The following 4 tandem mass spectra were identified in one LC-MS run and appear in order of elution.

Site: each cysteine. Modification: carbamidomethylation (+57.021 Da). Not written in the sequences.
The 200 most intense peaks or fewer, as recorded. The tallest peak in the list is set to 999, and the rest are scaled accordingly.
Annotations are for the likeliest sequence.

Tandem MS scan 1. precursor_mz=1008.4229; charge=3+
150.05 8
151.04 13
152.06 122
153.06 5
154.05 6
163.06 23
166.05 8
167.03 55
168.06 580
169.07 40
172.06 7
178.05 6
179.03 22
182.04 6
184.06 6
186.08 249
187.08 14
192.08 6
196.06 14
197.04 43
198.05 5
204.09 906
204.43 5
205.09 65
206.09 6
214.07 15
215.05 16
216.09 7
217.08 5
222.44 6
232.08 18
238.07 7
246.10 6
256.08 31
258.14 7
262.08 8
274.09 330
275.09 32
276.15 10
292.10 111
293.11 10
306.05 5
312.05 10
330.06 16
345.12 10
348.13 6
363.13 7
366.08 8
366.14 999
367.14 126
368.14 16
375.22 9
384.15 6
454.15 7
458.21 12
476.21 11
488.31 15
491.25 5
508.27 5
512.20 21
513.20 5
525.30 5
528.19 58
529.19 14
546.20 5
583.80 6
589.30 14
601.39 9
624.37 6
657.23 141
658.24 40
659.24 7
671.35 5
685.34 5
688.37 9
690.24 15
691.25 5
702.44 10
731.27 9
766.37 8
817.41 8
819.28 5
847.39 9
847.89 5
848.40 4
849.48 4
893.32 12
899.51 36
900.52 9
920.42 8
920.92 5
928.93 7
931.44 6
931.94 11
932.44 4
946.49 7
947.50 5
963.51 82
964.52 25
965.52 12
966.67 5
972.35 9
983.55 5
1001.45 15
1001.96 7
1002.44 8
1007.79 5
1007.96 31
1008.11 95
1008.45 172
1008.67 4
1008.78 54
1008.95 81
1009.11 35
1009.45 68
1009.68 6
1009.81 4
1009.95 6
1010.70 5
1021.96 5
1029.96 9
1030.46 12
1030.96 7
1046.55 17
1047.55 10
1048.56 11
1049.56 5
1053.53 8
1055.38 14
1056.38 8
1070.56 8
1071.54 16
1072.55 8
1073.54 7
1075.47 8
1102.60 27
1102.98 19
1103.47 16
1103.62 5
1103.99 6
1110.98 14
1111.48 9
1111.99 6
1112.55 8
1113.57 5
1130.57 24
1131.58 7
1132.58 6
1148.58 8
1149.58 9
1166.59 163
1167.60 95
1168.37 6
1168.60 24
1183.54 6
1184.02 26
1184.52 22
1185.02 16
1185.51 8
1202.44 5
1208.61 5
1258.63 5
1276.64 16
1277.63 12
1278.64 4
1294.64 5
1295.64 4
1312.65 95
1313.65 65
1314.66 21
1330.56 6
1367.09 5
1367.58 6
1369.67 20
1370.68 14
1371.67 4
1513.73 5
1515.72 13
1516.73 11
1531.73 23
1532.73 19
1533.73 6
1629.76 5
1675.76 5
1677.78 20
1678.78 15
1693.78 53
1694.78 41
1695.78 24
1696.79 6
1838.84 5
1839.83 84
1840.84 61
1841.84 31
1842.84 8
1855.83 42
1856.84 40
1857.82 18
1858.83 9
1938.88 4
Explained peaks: y2+ at 276.15, y4+ at 488.31, b4+ at 476.21, b5+ at 589.30, y2-H2O+ at 258.14, b3-H2O+ at 345.12, b4-H2O+ at 458.21, b5-CH4SO+ at 525.30, b6-CH4SO+ at 624.37, HexNAc-2H2O at 168.06, HexNAc-H2O at 186.08, HexNAc at 204.09, NeuAc-H2O at 274.09, NeuAc at 292.10, HexHexNAc at 366.14, HexHexNAcFuc at 512.20, Hex2HexNAc at 528.19, HexHexNAcNeuAc at 657.23, Y0+ at 963.51, Y1+ at 1166.59, Y1+Fuc+ at 1312.65, Y2+ at 1369.67, Y2+Fuc+ at 1515.72, Y3+ at 1531.73, Y4+ at 1693.78, Y5+ at 1855.83, HexNAc-2H2O isotope at 169.07, HexNAc-H2O isotope at 187.08, HexNAc isotope at 205.09, HexNAc 2nd isotope at 206.09, NeuAc-H2O isotope at 275.09, NeuAc isotope at 293.11, HexHexNAc isotope at 367.14, HexHexNAc 2nd isotope at 368.14, HexHexNAcFuc isotope at 513.20, Hex2HexNAc isotope at 529.19, HexHexNAcNeuAc isotope at 658.24, HexHexNAcNeuAc 2nd isotope at 659.24, Y0+ isotope at 964.52, Y0+ 2nd isotope at 965.52, Y1+ isotope at 1167.60, Y1+ 2nd isotope at 1168.60, Y1+Fuc+ isotope at 1313.65, Y1+Fuc+ 2nd isotope at 1314.66, Y2+ isotope at 1370.68, Y2+ 2nd isotope at 1371.67, Y2+Fuc+ isotope at 1516.73, Y3+ isotope at 1532.73, Y3+ 2nd isotope at 1533.73, Y4+ isotope at 1694.78, Y4+ 2nd isotope at 1695.78, Y4+ 3rd isotope at 1696.79, Y5+ isotope at 1856.84
Best candidate: N(HexNAc4Hex5Fuc1NeuAc1)M(ox)TLLVEK
Assignment confidence: 0.90

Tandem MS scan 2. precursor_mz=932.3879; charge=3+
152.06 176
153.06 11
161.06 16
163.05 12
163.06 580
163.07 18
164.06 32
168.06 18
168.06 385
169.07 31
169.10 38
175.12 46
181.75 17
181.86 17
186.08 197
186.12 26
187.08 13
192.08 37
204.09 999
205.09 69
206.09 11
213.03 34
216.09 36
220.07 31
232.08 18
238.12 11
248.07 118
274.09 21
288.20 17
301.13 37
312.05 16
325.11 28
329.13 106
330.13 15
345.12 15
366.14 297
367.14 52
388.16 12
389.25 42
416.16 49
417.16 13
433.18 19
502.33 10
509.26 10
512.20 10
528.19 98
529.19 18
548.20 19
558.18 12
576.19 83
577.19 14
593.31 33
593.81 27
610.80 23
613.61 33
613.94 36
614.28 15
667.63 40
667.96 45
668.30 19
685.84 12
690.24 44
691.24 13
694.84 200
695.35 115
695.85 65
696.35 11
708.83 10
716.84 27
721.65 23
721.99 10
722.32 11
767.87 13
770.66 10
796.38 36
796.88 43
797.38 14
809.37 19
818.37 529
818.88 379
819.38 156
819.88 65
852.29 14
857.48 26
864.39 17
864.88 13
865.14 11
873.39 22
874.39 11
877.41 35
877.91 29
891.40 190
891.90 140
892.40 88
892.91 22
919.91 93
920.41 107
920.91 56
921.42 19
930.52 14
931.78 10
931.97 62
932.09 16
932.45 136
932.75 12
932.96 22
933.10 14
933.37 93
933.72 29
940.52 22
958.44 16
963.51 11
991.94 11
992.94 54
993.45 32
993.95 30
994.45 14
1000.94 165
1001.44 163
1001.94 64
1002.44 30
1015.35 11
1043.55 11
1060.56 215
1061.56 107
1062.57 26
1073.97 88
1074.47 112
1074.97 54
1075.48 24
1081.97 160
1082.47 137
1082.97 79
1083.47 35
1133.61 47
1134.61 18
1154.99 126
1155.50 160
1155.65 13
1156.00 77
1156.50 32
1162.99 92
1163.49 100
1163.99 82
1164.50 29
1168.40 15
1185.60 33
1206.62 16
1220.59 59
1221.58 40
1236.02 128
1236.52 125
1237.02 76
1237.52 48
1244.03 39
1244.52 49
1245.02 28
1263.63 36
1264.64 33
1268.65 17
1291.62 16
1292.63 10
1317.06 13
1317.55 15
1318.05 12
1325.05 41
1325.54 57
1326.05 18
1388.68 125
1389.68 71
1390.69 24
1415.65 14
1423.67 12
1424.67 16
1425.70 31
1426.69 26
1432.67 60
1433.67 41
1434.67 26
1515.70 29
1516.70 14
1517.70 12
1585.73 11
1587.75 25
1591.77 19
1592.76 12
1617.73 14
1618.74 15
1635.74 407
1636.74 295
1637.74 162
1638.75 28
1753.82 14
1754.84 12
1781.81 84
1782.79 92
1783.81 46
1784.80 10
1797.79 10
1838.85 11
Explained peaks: y1+ at 175.12, y2+ at 288.20, y3+ at 389.25, y8+ at 857.48, y11+ at 1185.60, y11++ at 593.31, b2+ at 248.07, b3+ at 345.12, b4+ at 416.16, b5+ at 576.19, y3-H2O++ at 186.12, b5-H2O+ at 558.18, a2+ at 220.07, a4+ at 388.16, a5+ at 548.20, HexNAc-2H2O at 168.06, HexNAc-H2O at 186.08, HexNAc at 204.09, HexHexNAc at 366.14, Hex2HexNAc at 528.19, Y2+++ at 613.61, Y3+++ at 667.63, Y0++ at 716.84, Y4+++ at 721.65, Y1++ at 818.37, Y1+Fuc++ at 891.40, Y2++ at 919.91, Y2+Fuc++ at 992.94, Y3++ at 1000.94, Y4++ at 1081.97, Y5++ at 1162.99, Y0+ at 1432.67, Y1+ at 1635.74, Y1+Fuc+ at 1781.81, internal PA at 169.10, internal CPA at 329.13, HexNAc-2H2O isotope at 169.07, HexNAc-H2O isotope at 187.08, HexNAc isotope at 205.09, HexNAc 2nd isotope at 206.09, internal CPA isotope at 330.13, HexHexNAc isotope at 367.14, b4+ isotope at 417.16, Hex2HexNAc isotope at 529.19, b5+ isotope at 577.19, y11++ isotope at 593.81, Y2+++ isotope at 613.94, Y2+++ 2nd isotope at 614.28, Y3+++ isotope at 667.96, Y3+++ 2nd isotope at 668.30, Y4+++ isotope at 721.99, Y4+++ 2nd isotope at 722.32, Y1++ isotope at 818.88, Y1++ 2nd isotope at 819.38, Y1++ 3rd isotope at 819.88, Y1+Fuc++ isotope at 891.90, Y1+Fuc++ 2nd isotope at 892.40, Y1+Fuc++ 3rd isotope at 892.91, Y2++ isotope at 920.41, Y2++ 2nd isotope at 920.91, Y2++ 3rd isotope at 921.42, Y2+Fuc++ isotope at 993.45, Y2+Fuc++ 2nd isotope at 993.95, Y2+Fuc++ 3rd isotope at 994.45, Y3++ isotope at 1001.44, Y3++ 2nd isotope at 1001.94, Y3++ 3rd isotope at 1002.44, Y4++ isotope at 1082.47, Y4++ 2nd isotope at 1082.97, Y4++ 3rd isotope at 1083.47, Y5++ isotope at 1163.49, Y5++ 2nd isotope at 1163.99, Y5++ 3rd isotope at 1164.50, Y0+ isotope at 1433.67, Y0+ 2nd isotope at 1434.67, Y1+ isotope at 1636.74, Y1+ 2nd isotope at 1637.74, Y1+ 3rd isotope at 1638.75
Best candidate: SCPACPGSN(HexNAc2Hex5Fuc1)ITIR
Assignment confidence: 0.90

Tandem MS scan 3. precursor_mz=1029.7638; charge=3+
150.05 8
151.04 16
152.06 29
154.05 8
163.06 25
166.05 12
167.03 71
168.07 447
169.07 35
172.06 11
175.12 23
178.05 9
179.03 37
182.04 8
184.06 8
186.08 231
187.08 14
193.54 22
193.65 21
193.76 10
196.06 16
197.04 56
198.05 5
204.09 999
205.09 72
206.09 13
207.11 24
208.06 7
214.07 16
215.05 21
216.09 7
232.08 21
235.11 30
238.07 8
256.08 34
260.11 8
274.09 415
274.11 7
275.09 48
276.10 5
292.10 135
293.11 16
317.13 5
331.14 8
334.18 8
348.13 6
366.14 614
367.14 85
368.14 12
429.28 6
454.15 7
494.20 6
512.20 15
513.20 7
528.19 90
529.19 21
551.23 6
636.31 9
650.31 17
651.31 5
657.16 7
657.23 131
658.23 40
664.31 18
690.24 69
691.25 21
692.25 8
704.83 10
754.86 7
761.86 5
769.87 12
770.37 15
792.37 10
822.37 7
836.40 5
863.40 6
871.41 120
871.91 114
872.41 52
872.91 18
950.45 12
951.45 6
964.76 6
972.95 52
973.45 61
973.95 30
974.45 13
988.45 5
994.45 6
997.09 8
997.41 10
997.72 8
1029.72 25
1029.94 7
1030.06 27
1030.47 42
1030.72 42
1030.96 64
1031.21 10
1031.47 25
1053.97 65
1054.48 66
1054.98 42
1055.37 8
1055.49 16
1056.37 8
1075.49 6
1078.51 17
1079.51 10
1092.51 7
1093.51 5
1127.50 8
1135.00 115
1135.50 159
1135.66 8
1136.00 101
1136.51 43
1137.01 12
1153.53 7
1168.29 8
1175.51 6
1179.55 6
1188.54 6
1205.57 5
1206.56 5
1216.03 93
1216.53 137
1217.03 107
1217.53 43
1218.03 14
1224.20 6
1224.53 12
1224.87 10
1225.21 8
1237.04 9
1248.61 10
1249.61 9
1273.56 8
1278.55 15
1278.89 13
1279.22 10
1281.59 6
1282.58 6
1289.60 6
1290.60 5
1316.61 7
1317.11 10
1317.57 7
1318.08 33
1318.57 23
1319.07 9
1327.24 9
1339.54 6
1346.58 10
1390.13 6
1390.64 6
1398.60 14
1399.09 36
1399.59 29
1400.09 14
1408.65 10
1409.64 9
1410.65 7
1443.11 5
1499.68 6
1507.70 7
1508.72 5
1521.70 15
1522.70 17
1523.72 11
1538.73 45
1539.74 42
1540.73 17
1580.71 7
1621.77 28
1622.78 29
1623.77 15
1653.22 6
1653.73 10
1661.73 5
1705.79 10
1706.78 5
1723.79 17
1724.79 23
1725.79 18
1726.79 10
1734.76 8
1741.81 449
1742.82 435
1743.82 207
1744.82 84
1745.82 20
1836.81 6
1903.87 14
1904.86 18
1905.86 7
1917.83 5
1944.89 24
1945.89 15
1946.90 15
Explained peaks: y1+ at 175.12, b2+ at 235.11, b6+ at 664.31, a2+ at 207.11, a6+ at 636.31, HexNAc-2H2O at 168.07, HexNAc-H2O at 186.08, HexNAc at 204.09, NeuAc-H2O at 274.09, NeuAc at 292.10, HexHexNAc at 366.14, Hex2HexNAc at 528.19, HexHexNAcNeuAc at 657.23, Y0++ at 769.87, Y1++ at 871.41, Y2++ at 972.95, Y3++ at 1053.97, Y4++ at 1135.00, Y5++ at 1216.03, Y0+ at 1538.73, Y1+ at 1741.81, Y2+ at 1944.89, internal VC at 260.11, internal VCG at 317.13, internal CGI at 331.14, HexNAc-2H2O isotope at 169.07, HexNAc-H2O isotope at 187.08, HexNAc isotope at 205.09, HexNAc 2nd isotope at 206.09, NeuAc-H2O isotope at 275.09, NeuAc-H2O 2nd isotope at 276.10, NeuAc isotope at 293.11, HexHexNAc isotope at 367.14, HexHexNAc 2nd isotope at 368.14, Hex2HexNAc isotope at 529.19, HexHexNAcNeuAc isotope at 658.23, Y0++ isotope at 770.37, Y1++ isotope at 871.91, Y1++ 2nd isotope at 872.41, Y1++ 3rd isotope at 872.91, Y2++ isotope at 973.45, Y2++ 2nd isotope at 973.95, Y2++ 3rd isotope at 974.45, Y3++ isotope at 1054.48, Y3++ 2nd isotope at 1054.98, Y4++ isotope at 1135.50, Y4++ 2nd isotope at 1136.00, Y4++ 3rd isotope at 1136.51, Y5++ isotope at 1216.53, Y5++ 2nd isotope at 1217.03, Y5++ 3rd isotope at 1217.53, Y0+ isotope at 1539.74, Y0+ 2nd isotope at 1540.73, Y1+ isotope at 1742.82, Y1+ 2nd isotope at 1743.82, Y1+ 3rd isotope at 1744.82, Y2+ isotope at 1945.89, Y2+ 2nd isotope at 1946.90
Best candidate: AYVCGIQNSVSANR with an N-glycan of about 1549 Da, composition not settled
Assignment confidence: 0.90

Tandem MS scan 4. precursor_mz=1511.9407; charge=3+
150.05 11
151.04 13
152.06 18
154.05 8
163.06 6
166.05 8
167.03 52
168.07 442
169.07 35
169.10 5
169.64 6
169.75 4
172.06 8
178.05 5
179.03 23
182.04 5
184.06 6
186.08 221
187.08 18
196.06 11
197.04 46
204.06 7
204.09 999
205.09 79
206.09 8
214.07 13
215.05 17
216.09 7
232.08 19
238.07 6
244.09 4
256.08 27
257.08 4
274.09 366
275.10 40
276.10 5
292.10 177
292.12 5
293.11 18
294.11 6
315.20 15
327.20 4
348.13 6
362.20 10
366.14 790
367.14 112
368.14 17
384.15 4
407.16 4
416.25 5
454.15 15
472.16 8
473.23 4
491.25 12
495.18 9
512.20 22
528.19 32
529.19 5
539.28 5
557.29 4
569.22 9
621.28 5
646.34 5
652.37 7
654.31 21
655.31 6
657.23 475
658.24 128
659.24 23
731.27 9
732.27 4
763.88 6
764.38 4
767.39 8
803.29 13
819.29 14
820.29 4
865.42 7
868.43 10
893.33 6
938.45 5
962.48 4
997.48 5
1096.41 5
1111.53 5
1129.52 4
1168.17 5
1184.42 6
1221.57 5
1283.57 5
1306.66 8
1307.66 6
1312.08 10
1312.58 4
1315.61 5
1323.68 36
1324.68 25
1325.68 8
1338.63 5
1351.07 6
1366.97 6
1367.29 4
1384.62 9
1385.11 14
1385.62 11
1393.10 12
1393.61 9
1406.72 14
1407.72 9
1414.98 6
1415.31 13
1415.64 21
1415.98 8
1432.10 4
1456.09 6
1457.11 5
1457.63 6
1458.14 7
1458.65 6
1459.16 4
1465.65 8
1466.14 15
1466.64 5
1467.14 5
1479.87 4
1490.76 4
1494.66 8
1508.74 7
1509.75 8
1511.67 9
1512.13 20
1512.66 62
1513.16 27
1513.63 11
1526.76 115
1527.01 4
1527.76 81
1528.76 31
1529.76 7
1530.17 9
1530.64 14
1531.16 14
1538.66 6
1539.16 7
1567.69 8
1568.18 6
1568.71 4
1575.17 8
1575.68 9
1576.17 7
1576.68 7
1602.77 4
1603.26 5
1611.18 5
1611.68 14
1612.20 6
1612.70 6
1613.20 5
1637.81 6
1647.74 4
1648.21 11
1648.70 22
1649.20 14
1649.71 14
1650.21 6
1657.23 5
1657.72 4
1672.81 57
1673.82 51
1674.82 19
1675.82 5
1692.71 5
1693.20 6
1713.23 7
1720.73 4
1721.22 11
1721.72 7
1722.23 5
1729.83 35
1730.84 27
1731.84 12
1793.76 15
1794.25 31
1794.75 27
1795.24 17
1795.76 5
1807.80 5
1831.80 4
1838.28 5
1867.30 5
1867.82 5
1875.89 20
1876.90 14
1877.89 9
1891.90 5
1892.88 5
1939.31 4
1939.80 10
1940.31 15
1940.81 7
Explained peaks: y4+ at 491.25, y5+ at 654.31, y4-H2O+ at 473.23, HexNAc-2H2O at 168.07, HexNAc-H2O at 186.08, HexNAc at 204.09, NeuAc-H2O at 274.09, NeuAc at 292.10, HexHexNAc at 366.14, HexHexNAcFuc at 512.20, Hex2HexNAc at 528.19, HexHexNAcNeuAc at 657.23, Y0+ at 1323.68, Y1+ at 1526.76, Y1+Fuc+ at 1672.81, Y2+ at 1729.83, Y2+Fuc+ at 1875.89, internal NE at 244.09, HexNAc-2H2O isotope at 169.07, HexNAc-H2O isotope at 187.08, HexNAc isotope at 205.09, HexNAc 2nd isotope at 206.09, NeuAc-H2O isotope at 275.10, NeuAc-H2O 2nd isotope at 276.10, NeuAc isotope at 293.11, NeuAc 2nd isotope at 294.11, HexHexNAc isotope at 367.14, HexHexNAc 2nd isotope at 368.14, Hex2HexNAc isotope at 529.19, y5+ isotope at 655.31, HexHexNAcNeuAc isotope at 658.24, HexHexNAcNeuAc 2nd isotope at 659.24, Y0+ isotope at 1324.68, Y0+ 2nd isotope at 1325.68, Y1+ isotope at 1527.76, Y1+ 2nd isotope at 1528.76, Y1+ 3rd isotope at 1529.76, Y1+Fuc+ isotope at 1673.82, Y1+Fuc+ 2nd isotope at 1674.82, Y1+Fuc+ 3rd isotope at 1675.82, Y2+ isotope at 1730.84, Y2+ 2nd isotope at 1731.84, Y2+Fuc+ isotope at 1876.90
Best candidate: IVN(HexNAc6Hex6Fuc1NeuAc3)ETLYENTK
Assignment confidence: 0.90

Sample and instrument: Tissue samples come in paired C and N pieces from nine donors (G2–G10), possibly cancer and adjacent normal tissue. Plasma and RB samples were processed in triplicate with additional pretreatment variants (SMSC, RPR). Proteolytic enzyme: trypsin. The method of fragmentation was HCD.